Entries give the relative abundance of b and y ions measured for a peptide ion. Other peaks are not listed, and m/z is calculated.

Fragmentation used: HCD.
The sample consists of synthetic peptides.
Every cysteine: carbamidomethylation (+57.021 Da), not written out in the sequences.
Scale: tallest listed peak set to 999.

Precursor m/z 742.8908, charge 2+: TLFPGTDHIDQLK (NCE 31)
147.113 189 y(1)
215.139 999 b(2)
260.197 49 y(2)
362.207 62 b(3)
377.216 16 y(6) 2+
388.255 42 y(3)
434.730 6 y(7) 2+
459.260 11 b(4)
485.254 42 y(8) 2+
503.282 88 y(4)
513.764 76 y(9) 2+
516.282 9 b(5)
562.291 962 y(10) 2+
616.366 61 y(5)
635.825 359 y(11) 2+
692.367 1 y(12) 2+
753.425 111 y(6)
868.452 114 y(7)
869.415 2 b(8)
969.500 26 y(8)
982.499 4 b(9)
1026.521 137 y(9)
1097.526 12 b(10)
1123.574 646 y(10)
1225.585 12 b(11)
1270.643 105 y(11)

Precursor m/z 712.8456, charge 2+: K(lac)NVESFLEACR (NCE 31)
175.119 301 y(1)
315.166 999 b(2)
414.235 967 b(3)
510.256 15 b(8) 2+
543.277 77 b(4)
555.766 19 y(9) 2+
630.309 94 b(5)
777.378 11 b(6)
882.414 5 y(7)
1011.456 2 y(8)
1019.504 54 b(8)
1090.542 3 b(9)

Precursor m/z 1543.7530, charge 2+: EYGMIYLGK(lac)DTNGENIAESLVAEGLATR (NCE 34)
175.119 355 y(1)
347.204 439 y(3)
350.135 566 b(3)
481.175 367 b(4)
517.309 823 y(5)
646.352 422 y(6)
717.389 999 y(7)
1016.573 727 y(10)
1216.653 781 y(12)
1629.844 432 y(16)

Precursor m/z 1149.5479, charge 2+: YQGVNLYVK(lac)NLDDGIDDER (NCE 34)
175.119 403 y(1)
292.129 412 b(2)
304.162 999 y(2)
349.151 424 b(3)
419.188 292 y(3)
534.215 82 y(4)
675.346 50 b(6)
704.321 716 y(6)
819.348 283 y(7)
934.375 170 y(8)
937.478 94 b(8)
1047.459 119 y(9)
1161.502 250 y(10)
1361.618 376 y(11)
1460.686 208 y(12)
1623.750 216 y(13)
1736.834 54 y(14)

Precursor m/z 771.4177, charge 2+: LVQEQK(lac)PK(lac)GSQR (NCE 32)
175.119 63 y(1)
213.160 118 b(2)
303.178 16 y(2)
341.218 133 b(3)
372.704 47 y(6) 2+
390.210 43 y(3)
447.231 194 y(4)
470.261 68 b(4)
472.762 14 y(7) 2+
536.791 11 y(8) 2+
598.320 51 b(5)
665.341 6 y(10) 2+
684.362 6 b(11) 2+
714.876 2 y(11) 2+
744.400 999 y(6)
798.436 38 b(6)
895.488 3 b(7)
944.516 220 y(7)
1072.575 124 y(8)
1201.617 235 y(9)
1329.676 88 y(10)
1428.744 4 y(11)

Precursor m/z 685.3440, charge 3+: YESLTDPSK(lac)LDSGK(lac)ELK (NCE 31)
147.113 277 y(1)
260.197 198 y(2)
293.113 611 b(2)
295.181 1 y(4) 2+
323.692 4 y(5) 2+
380.145 246 b(3)
389.239 119 y(3)
424.722 6 y(7) 2+
481.264 20 y(8) 2+
493.229 93 b(4)
547.256 27 b(9) 2+
581.322 57 y(9) 2+
589.356 70 y(4)
594.277 82 b(5)
624.838 30 y(10) 2+
646.377 339 y(5)
661.312 24 b(11) 2+
673.364 248 y(11) 2+
709.304 411 b(6)
730.878 34 y(12) 2+
733.409 565 y(6)
781.401 14 y(13) 2+
806.357 39 b(7)
833.396 13 b(14) 2+
837.943 14 y(14) 2+
848.436 999 y(7)
881.459 8 y(15) 2+
893.389 186 b(8)
954.460 3 b(16) 2+
961.520 826 y(8)
1093.505 113 b(9)
1161.636 107 y(9)
1206.589 8 b(10)
1248.668 33 y(10)
1345.721 52 y(11)
1460.748 10 y(12)
1465.669 5 b(13)
1561.796 2 y(13)

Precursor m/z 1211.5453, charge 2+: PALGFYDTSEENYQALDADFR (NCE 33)
169.097 398 b(2)
175.119 122 y(1)
282.181 100 b(3)
322.187 999 y(2)
339.203 133 b(4)
437.214 41 y(3)
486.271 61 b(5)
508.251 296 y(4)
623.278 99 y(5)
649.334 23 b(6)
736.362 75 y(6)
764.361 38 b(7)
807.400 131 y(7)
935.458 71 y(8)
952.441 10 b(9)
1098.521 93 y(9)
1212.564 120 y(10)
1324.569 20 b(12)
1341.607 97 y(11)
1470.650 66 y(12)
1557.682 131 y(13)
1658.729 114 y(14)
1773.756 92 y(15)
1936.820 63 y(16)

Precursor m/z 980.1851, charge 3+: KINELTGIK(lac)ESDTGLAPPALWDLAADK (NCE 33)
147.113 102 y(1)
242.186 19 b(2)
262.140 44 y(2)
333.177 39 y(3)
404.214 39 y(4)
485.272 57 b(4)
517.298 79 y(5)
535.316 33 b(9) 2+
550.293 74 y(10) 2+
598.356 76 b(5)
598.819 556 y(11) 2+
632.325 39 y(6)
634.338 24 y(12) 2+
699.404 43 b(6)
751.391 50 b(13) 2+
756.425 51 b(7)
818.404 132 y(7)
869.509 122 b(8)
870.944 33 y(17) 2+
931.488 82 y(8)
1002.525 90 y(9)
1069.625 101 b(9)
1099.578 214 y(10)
1196.631 999 y(11)
1267.668 176 y(12)
1558.796 69 b(14)
1671.880 36 b(15)
1742.917 55 b(16)